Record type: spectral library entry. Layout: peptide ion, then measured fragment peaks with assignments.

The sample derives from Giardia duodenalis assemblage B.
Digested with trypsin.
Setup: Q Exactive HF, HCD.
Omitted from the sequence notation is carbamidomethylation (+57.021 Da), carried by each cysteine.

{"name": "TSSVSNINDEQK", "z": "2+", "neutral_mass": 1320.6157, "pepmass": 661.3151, "data": [[101.071, 50.1, "immonium Q"], [110.072, 10.5], [116.071, 8.6], [129.102, 87.6, "y1-18"], [130.087, 9.5, "y1-17"], [133.043, 8.7], [141.102, 7.3], [143.081, 10.6], [147.113, 24.9, "y1"], [157.097, 28.2], [157.133, 10.3], [159.113, 24.3], [161.092, 29.8, "a2"], [171.077, 15.3, "b2-18"], [175.119, 24.3], [187.108, 12.1], [189.087, 26.4, "b2"], [216.067, 18.0], [226.081, 8.8], [226.156, 6.8], [228.134, 7.2], [239.114, 11.3], [240.097, 15.8], [243.109, 12.7], [244.166, 51.7], [256.130, 6.9], [257.162, 6.9, "y2-18"], [258.109, 55.0, "b3-18"], [258.146, 8.9, "y2-17"], [272.172, 7.3], [275.168, 9.5, "y2"], [276.119, 7.7, "b3"], [285.156, 13.1], [302.327, 8.2], [315.203, 18.7], [329.183, 7.6], [357.177, 12.9, "b4-18"], [386.112, 9.3], [386.205, 8.5, "y3-18"], [404.216, 6.9, "y3"], [430.231, 8.3], [519.242, 7.9, "y4"], [558.276, 8.8, "y10-18^2"], [569.801, 23.3], [573.736, 24.4], [586.823, 100.0], [590.257, 17.0], [599.830, 25.6], [608.836, 92.1], [611.836, 12.7], [633.283, 32.9, "y5"], [644.322, 8.8], [691.309, 29.4], [746.368, 18.4, "y6"], [762.347, 28.8], [860.413, 19.7, "y7"], [873.482, 10.1], [922.378, 18.8], [947.444, 72.8, "y8"], [1036.422, 32.6], [1046.511, 14.6, "y9"], [1082.591, 8.1], [1133.540, 17.5, "y10"], [1147.448, 7.9]]}
ID confidence: 99%

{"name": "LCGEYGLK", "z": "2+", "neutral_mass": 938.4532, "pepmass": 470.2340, "data": [[67.337, 1.5], [70.066, 3.5], [72.082, 3.4], [78.832, 1.2], [84.045, 1.8, "immonium E-18"], [84.082, 8.0, "immonium K-17"], [86.091, 3.1], [86.097, 100.0, "immonium L/I"], [88.040, 1.3], [95.167, 1.6], [101.072, 2.3], [102.056, 3.1, "immonium E"], [110.072, 2.4], [120.081, 7.6], [120.514, 1.3], [129.066, 1.8], [129.102, 11.4, "y1-18"], [130.087, 4.4, "y1-17"], [131.118, 31.0], [133.043, 3.6, "immonium C(cam)"], [136.076, 6.4, "immonium Y"], [147.077, 2.2], [147.113, 12.4, "y1"], [157.133, 7.0], [175.119, 2.5], [183.113, 2.6], [187.071, 1.4, "internal-GE"], [240.135, 1.9], [246.128, 5.5, "a2"], [257.096, 7.3], [260.197, 4.7, "y2"], [274.122, 9.8, "b2"], [294.140, 1.5], [302.331, 7.6], [310.174, 1.6], [317.218, 11.3, "y3"], [347.103, 5.7, "internal-CGE"], [399.313, 1.4], [404.690, 3.1, "y7-18^2"], [405.229, 1.4], [407.155, 5.2, "internal-GEYG"], [413.692, 7.2, "y7^2"], [461.736, 2.2], [480.282, 14.0, "y4"], [492.245, 2.6], [520.242, 2.0], [567.188, 2.1], [609.321, 3.2, "y5"], [666.226, 2.5], [666.346, 34.2, "y6"], [680.262, 1.9], [809.342, 2.5, "y7-17"], [814.987, 1.9], [826.376, 25.4, "y7"]]}
ID confidence: 99%

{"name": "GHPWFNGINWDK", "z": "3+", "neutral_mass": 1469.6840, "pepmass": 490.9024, "data": [[110.072, 27.9, "immonium H"], [120.081, 100.0, "immonium F"], [125.071, 6.7], [129.102, 59.4, "y1-18"], [130.065, 20.2], [130.086, 19.1, "y1-17"], [136.076, 44.9], [143.118, 11.0, "internal-GI-28"], [147.113, 34.8, "y1"], [155.081, 6.5], [157.133, 8.4], [159.091, 21.4, "immonium W"], [166.086, 11.8], [167.093, 19.0, "a2"], [171.113, 12.0, "internal-GI"], [172.072, 16.9, "internal-NG"], [173.129, 14.2], [175.119, 25.8], [178.061, 23.2], [179.081, 8.6], [183.113, 7.3], [183.150, 8.2], [187.144, 10.3], [195.088, 60.4, "b2"], [197.128, 6.4], [199.108, 7.4], [201.123, 11.4], [207.113, 16.9], [215.138, 7.3], [226.119, 9.6], [228.134, 7.5, "internal-IN"], [229.093, 15.1], [230.077, 17.2], [232.113, 16.2], [244.130, 9.3, "y2-18"], [256.145, 14.7, "internal-PW-28"], [261.156, 28.2], [262.140, 33.4, "y2"], [267.135, 7.6], [273.134, 14.9, "internal-NW-28"], [284.104, 6.5], [284.138, 25.9, "internal-PW"], [299.150, 14.0], [301.129, 10.6, "internal-NW"], [302.333, 18.3], [375.197, 19.0], [416.159, 7.7, "internal-NWD"], [431.205, 10.5, "internal-PWF"], [432.711, 10.8], [448.220, 20.0, "y3"], [456.174, 6.5], [473.194, 19.1], [476.263, 15.6], [545.237, 16.9, "y4-17"], [562.262, 59.1, "y4"], [589.344, 14.5], [597.289, 6.5, "a5"], [602.269, 10.9, "internal-PWFNG"], [625.288, 11.2, "b5"], [670.330, 11.3], [675.344, 6.6, "y5"], [732.368, 18.7, "y6"], [796.346, 16.5, "b7"], [809.429, 8.2]]}
ID confidence: 99%

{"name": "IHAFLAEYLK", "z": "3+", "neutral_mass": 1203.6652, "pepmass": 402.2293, "data": [[84.045, 9.9, "immonium E-18"], [84.081, 17.8, "immonium K-17"], [86.097, 100.0, "immonium L/I"], [101.072, 2.8], [102.055, 16.2, "immonium E"], [108.596, 2.6], [110.072, 17.8, "immonium H"], [120.081, 27.5, "immonium F"], [129.102, 28.5, "y1-18"], [130.086, 16.4, "y1-17"], [136.076, 28.8, "immonium Y"], [147.113, 40.8, "y1"], [157.134, 4.6], [158.094, 2.6], [166.062, 7.8], [169.100, 2.8], [173.092, 7.7, "internal-AE-28"], [175.120, 6.4], [199.178, 3.1], [201.088, 10.7, "internal-AE"], [201.123, 6.5], [207.113, 3.7], [209.103, 5.6, "internal-HA"], [221.133, 7.5], [234.124, 6.3], [247.108, 2.9], [249.159, 6.8], [251.150, 24.8, "b2"], [255.167, 7.3], [258.145, 3.4], [260.197, 21.3, "y2"], [265.118, 9.1, "internal-EY-28"], [277.677, 7.8], [293.114, 9.4, "internal-EY"], [295.104, 3.3], [297.129, 2.8], [302.310, 7.0], [302.351, 10.3], [322.188, 50.1, "b3"], [332.196, 3.1, "internal-AFL"], [335.808, 2.7], [338.160, 4.3], [356.171, 5.3, "internal-HAF"], [364.151, 11.2, "internal-AEY"], [367.072, 3.6], [384.166, 12.8], [423.262, 16.9, "y3"], [426.112, 2.7], [441.263, 12.8, "a4"], [469.256, 33.7, "b4"], [534.292, 12.6, "y4-18"], [552.304, 19.7, "y4"], [554.350, 6.0], [582.339, 13.2, "b5"], [605.318, 2.9], [623.340, 21.2, "y5"], [653.374, 6.1, "b6"], [742.298, 4.3], [925.734, 3.0]]}
ID confidence: 99%